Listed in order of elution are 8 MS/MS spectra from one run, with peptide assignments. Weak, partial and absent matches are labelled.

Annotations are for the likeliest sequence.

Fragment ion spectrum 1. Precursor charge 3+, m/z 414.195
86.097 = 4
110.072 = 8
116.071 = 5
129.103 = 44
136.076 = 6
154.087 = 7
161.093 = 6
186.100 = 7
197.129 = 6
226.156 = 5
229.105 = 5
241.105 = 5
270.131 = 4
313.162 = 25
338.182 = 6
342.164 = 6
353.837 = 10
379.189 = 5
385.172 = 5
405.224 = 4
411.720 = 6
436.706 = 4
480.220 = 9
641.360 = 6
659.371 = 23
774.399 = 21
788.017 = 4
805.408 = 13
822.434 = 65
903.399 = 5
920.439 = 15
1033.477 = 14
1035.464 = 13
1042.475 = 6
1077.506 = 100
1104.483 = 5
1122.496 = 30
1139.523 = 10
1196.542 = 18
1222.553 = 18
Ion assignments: none made
Peptide call: no confident match

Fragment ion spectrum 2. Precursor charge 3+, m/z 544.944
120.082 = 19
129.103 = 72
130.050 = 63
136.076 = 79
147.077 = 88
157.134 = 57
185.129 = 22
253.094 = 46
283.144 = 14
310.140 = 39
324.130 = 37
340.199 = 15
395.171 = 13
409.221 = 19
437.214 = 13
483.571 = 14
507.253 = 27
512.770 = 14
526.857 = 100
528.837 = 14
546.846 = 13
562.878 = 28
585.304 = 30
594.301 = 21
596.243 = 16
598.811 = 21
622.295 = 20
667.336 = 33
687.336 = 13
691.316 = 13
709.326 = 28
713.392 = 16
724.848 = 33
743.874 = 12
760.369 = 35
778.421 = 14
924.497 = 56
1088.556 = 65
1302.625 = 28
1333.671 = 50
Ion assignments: 147.077 -> y1 +Q | 310.140 -> y2 +Y | 585.304 -> y4 +KF | 713.392 -> y5 +K | 924.497 -> y7 +PN | 598.811 -> y10++ +ANS | 1333.671 -> y11 +H | 667.336 -> y11++ | 724.848 -> y12++ +D | 483.571 -> y12+++ | 760.369 -> y13++ +A | 185.129 -> b2 +LA | 437.214 -> b4 +DH | 622.295 -> b6 +AN | 709.326 -> b7 +S | 743.874 -> b13++ | 130.050 -> y1-NH3 | 691.316 -> b7-H2O | 157.134 -> a2 | 409.221 -> a4 | 594.301 -> a6 | 253.094 -> int(DH) | 324.130 -> int(ADH) | 340.199 -> int(PNK) | 395.171 -> int(ADHA) | 778.421 -> int(PNKKFY) | 120.082 -> Imm-F | 136.076 -> Imm-Y
Peptide call: LADHANSPNKKFYQ
Reliability: 99%
Molecular formula: C73H109N21O22 | Calculated monoisotopic mass: 1631.8056 Da | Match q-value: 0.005 | Species: Homo sapiens | Residues whose order the peaks leave open: A5-N6, P8-N9, K11-F12

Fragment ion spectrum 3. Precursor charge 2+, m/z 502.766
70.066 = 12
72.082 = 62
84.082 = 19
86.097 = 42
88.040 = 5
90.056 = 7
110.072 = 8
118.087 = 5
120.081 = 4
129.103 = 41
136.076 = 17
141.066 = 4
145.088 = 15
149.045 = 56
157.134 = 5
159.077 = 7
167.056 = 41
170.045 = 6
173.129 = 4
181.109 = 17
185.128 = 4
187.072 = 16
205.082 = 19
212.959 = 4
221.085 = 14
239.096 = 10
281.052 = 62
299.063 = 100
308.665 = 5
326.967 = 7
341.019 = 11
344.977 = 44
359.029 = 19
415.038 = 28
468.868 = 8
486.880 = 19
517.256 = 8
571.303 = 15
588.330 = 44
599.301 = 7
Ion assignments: none made
Peptide call: unidentified

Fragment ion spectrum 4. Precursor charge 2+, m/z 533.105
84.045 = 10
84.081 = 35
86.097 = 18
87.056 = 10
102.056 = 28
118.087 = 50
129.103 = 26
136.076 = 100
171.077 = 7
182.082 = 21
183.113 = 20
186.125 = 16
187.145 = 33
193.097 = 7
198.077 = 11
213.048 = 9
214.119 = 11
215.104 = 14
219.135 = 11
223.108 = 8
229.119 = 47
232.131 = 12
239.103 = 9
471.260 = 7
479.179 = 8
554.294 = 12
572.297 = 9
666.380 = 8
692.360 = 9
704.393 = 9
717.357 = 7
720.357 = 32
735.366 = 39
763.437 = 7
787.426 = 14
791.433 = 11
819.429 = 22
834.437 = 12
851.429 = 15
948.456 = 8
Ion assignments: none made
Peptide call: unidentified

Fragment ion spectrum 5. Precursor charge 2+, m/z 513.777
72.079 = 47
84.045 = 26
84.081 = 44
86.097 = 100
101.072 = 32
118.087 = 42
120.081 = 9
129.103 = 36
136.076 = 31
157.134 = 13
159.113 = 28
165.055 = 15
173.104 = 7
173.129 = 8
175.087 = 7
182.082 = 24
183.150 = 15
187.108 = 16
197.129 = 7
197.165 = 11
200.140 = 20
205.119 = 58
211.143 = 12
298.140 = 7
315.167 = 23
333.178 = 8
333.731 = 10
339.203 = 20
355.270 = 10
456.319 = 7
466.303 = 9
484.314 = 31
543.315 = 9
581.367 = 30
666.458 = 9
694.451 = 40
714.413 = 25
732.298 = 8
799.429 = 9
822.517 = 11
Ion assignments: none made
Peptide call: no confident match

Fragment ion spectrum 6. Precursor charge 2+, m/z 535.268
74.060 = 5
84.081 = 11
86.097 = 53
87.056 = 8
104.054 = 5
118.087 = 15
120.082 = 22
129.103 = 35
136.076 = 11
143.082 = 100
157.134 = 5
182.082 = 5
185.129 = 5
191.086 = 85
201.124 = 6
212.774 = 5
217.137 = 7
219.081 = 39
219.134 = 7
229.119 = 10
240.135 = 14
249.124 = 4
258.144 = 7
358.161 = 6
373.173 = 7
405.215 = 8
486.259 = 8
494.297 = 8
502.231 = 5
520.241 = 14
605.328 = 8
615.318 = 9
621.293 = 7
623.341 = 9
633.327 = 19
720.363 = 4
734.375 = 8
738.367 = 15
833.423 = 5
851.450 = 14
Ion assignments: none made
Peptide call: not identified

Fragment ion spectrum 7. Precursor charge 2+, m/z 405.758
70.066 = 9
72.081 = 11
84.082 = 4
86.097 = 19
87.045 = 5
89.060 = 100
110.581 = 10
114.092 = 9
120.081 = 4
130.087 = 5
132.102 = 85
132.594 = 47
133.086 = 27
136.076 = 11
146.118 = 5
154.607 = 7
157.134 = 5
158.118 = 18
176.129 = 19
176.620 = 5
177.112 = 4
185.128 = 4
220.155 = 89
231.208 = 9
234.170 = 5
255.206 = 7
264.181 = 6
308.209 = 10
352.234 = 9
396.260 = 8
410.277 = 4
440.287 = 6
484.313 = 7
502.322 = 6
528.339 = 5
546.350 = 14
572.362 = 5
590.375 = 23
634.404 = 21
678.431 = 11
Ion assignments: none made
Peptide call: unassigned

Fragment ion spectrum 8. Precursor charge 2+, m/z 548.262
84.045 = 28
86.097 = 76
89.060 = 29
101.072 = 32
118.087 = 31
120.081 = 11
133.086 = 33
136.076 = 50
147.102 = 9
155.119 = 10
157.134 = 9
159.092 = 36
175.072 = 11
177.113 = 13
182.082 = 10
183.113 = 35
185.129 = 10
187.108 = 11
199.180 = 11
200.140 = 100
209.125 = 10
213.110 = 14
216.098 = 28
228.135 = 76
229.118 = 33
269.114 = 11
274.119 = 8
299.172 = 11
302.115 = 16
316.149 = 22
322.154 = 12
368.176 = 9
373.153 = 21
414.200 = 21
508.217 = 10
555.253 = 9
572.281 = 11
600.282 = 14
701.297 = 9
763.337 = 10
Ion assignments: 118.087 -> y1 +V | 228.135 -> b2 +NL | 299.172 -> b3 +A | 414.200 -> b4 +D | 600.282 -> b5 +W | 763.337 -> b6 +Y | 229.118 -> y2-NH3 | 316.149 -> y3-NH3 | 200.140 -> a2 | 572.281 -> a5 | 157.134 -> int(LA-CO) | 185.129 -> int(LA) | 216.098 -> int(SQ) | 274.119 -> int(DW-CO) | 302.115 -> int(DW) | 373.153 -> int(ADW) | 84.045 -> Imm-Q-NH3 | 86.097 -> Imm-L/I | 101.072 -> Imm-Q | 136.076 -> Imm-Y | 159.092 -> Imm-W
Peptide call: NLADWYSQV
Reliability: 95%
Molecular formula: C50H70N12O16 | Calculated monoisotopic mass: 1094.5033 Da | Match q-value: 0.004 | Species: Homo sapiens | Residues whose order the peaks leave open: N1-L2, S7-Q8

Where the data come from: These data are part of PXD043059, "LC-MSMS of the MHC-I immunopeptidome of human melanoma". The origin of the sample is Homo sapiens. Sample details: extract: MHC class I immunoprecipitated peptides. Measurement was carried out with no protease digestion. Instrument for these spectra: orbitrap.